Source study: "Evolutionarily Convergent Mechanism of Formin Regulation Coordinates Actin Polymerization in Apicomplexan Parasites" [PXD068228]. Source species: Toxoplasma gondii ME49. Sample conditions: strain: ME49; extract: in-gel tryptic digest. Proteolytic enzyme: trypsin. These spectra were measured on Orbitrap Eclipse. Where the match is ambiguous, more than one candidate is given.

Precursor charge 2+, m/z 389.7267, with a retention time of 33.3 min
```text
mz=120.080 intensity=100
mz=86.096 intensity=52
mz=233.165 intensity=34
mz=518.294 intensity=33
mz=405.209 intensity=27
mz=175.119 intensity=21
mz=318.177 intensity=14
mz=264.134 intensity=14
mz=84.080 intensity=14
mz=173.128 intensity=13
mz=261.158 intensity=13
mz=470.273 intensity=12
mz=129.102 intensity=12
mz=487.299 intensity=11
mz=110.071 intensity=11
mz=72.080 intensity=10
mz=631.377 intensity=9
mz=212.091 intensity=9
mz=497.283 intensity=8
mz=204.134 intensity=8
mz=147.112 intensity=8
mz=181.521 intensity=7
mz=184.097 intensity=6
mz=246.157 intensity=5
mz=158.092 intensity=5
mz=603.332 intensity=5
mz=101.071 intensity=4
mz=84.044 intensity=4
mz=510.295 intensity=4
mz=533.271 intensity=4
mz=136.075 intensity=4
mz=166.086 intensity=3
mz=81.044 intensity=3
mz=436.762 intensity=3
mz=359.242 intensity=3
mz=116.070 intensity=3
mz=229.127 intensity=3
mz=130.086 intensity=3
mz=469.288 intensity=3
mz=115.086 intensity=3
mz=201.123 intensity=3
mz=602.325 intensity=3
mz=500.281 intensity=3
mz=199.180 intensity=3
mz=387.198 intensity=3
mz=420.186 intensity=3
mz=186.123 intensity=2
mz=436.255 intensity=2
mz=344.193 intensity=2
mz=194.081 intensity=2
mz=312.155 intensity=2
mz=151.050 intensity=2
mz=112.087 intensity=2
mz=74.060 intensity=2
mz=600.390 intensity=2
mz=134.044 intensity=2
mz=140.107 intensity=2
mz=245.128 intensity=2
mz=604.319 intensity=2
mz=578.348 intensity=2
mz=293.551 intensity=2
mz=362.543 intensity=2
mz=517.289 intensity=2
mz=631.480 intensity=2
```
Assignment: FLLSGGGK
Chance of being right: 99%
Could also be: none close
PTMs: none; Molecular formula: C36H59N9O10; Mass error: +0.5 ppm; Cleavages seen: 7 of 7; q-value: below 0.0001; Protein: AMP-binding enzyme domain-containing protein (TGME49_310080, A0A125YRV0)
Peak assignments:
imm(K-NH3)	84.080
imm(L/I)	86.096
imm(F)	120.080
y1-H2O	129.102
y1-NH3	130.086
y1	147.112
internal LS-CO	173.128
y2-H2O	186.123
internal LS	201.123
y2	204.134
a2	233.165
b2	261.158
y4	318.177
y5-H2O	387.198
y5	405.209
b5-H2O	500.281
b5	518.294
y7	631.377